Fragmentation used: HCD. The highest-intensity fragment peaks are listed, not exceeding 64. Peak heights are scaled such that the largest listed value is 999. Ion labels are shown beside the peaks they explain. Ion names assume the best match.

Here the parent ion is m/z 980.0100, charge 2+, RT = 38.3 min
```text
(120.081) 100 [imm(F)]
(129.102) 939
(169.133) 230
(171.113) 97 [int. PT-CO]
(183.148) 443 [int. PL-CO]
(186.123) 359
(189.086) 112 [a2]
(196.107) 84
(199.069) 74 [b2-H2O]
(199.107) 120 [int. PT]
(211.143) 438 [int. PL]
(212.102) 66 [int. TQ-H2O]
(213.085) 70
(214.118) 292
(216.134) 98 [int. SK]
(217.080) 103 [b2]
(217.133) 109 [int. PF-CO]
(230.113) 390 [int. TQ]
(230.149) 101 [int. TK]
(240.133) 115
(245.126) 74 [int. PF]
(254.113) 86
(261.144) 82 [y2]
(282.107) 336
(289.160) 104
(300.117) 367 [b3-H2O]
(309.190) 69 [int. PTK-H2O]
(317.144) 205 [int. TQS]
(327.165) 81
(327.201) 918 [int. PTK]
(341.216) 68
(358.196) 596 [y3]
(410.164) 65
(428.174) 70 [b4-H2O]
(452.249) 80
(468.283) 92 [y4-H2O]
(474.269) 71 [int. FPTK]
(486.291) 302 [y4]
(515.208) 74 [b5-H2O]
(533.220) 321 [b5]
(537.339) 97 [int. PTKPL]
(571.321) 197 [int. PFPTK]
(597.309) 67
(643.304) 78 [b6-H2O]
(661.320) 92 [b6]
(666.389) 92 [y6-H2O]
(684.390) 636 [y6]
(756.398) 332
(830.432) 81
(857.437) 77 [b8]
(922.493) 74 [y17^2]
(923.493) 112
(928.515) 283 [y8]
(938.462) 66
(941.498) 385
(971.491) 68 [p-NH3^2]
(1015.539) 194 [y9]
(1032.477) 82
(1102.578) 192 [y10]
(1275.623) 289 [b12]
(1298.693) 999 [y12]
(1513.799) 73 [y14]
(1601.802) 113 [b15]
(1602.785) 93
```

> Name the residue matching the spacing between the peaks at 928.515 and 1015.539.
That is a gap of 87.024, so it matches serine (S) (residue mass 87.032).

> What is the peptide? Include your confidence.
{"DTTQSKPVSSPFPTKPLE": "probable, 90%"}

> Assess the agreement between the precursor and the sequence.
The mass error is +2.9 ppm, as the calculated m/z is 980.0071.

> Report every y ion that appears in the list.
y2, y3, y4, y6, y8, y9, y10, y12, y14 and y17.